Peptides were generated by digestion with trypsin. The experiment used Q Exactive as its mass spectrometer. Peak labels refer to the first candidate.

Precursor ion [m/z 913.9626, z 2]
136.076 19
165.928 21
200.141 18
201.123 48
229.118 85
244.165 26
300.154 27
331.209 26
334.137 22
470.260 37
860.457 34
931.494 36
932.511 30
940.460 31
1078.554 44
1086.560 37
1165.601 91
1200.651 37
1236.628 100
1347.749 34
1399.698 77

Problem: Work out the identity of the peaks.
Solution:
* 860.457 = y7
* 931.494 = y8 +A
* 1078.554 = y9 +F
* 1165.601 = y10 +S
* 1236.628 = y11 +A
* 1399.698 = y12 +Y
* 229.118 = b2 +DL
* 300.154 = b3 +A
* 201.123 = a2
* 136.076 = imm(Y)

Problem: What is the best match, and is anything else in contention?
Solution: {"DLAQYASFAQTLQQSR": "90%"}